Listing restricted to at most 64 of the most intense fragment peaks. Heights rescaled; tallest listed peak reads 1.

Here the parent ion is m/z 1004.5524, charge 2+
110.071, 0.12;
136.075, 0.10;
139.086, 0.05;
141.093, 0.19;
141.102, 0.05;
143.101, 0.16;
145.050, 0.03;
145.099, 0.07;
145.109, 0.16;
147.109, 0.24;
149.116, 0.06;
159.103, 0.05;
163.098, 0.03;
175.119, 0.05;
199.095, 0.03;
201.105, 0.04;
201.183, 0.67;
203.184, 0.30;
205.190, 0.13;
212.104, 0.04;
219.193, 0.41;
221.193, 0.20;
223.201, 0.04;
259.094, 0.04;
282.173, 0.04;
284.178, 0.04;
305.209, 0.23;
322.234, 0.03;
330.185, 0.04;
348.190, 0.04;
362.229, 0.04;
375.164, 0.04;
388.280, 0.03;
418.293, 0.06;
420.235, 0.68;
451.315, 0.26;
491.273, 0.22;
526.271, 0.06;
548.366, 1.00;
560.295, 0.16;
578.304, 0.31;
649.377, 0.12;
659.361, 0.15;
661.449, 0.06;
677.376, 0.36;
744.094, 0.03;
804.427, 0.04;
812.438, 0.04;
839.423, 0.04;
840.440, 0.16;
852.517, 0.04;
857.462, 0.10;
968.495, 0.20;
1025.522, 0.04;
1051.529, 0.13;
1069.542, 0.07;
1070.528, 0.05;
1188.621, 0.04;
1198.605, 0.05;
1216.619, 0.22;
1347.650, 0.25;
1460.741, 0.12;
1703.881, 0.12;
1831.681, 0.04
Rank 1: [iTRAQ8plex]-DASVYQTFMLPK[iTRAQ8plex]
Confidence in the match: confident
Other candidates: none
PTMs: an iTRAQ 8-plex tag on the N-terminus and an iTRAQ 8-plex tag on K12
Theoretical neutral mass: 2007.0961 Da
Precursor mass error: -2.9 ppm
Matched intensity: 55%
Bond coverage: 11 of 11
Observed mass: 2007.090 Da
Stretches of unproven order: none
Peaks accounted for: 451.315: y1, 548.366: y2, 661.449: y3, 420.235: b1, 491.273: b2, 578.304: b3, 677.376: b4, 840.440: b5, 968.495: b6, 1069.542: b7, 1216.619: b8, 1347.650: b9, 1460.741: b10, 560.295: b3-H2O, 659.361: b4-H2O, 1051.529: b7-H2O, 1198.605: b8-H2O, 649.377: a4, 812.438: a5, 1188.621: a8, 136.075: Y immonium, 305.209: whole tag

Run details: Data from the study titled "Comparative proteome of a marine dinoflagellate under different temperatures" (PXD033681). Species: Prorocentrum donghaiense. The study asks how temperature changes the proteome of the marine dinoflagellate Prorocentrum donghaiense. Cultures were acclimated semi-continuously at 19, 22, 25 and 28 °C, and two biological replicates per temperature were combined in one iTRAQ 8-plex set that was fractionated before LC-MS/MS. Recorded for this sample: material: cells; medium: K medium in filtered seawater (30 psu); itraq mix: 19, 22, 25 and 28 °C, two biological replicates each. Peptides were generated by digestion with trypsin. Instrument and fragmentation method: Q Exactive, HCD.